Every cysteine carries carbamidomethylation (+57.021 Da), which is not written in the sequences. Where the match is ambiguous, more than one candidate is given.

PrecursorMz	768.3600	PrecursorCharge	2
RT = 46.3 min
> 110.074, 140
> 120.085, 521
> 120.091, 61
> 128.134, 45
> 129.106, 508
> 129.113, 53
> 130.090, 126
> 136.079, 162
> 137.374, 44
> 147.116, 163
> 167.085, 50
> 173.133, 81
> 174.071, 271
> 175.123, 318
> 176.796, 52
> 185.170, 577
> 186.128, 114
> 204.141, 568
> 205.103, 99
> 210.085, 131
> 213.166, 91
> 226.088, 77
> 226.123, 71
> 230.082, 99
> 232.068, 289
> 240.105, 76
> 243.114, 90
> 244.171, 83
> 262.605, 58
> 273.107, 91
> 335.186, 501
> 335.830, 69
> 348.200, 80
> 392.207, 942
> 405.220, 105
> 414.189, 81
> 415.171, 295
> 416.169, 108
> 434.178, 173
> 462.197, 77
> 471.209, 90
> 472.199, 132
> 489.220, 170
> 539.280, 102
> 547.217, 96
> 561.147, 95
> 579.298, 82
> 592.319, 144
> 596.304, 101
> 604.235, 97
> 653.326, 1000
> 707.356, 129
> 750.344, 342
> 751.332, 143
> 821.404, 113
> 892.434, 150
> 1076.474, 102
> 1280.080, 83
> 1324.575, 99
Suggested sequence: M[Oxidation]TTRYVDGGFGMGK
Estimated confidence: 0.50
Competing matches: MTTRYVDGGFGM[Oxidation]GK [0.10]
The doubt is over which residue is modified.
Measured neutral mass: 1534.705 Da
Explained peaks (first sequence): imm(R) at 129.11 | b8-NH3^2 at 462.20 | b4-NH3 at 489.22 | b6-NH3 at 751.33

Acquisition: Species: Homo sapiens. Fragmentation was carried out by HCD.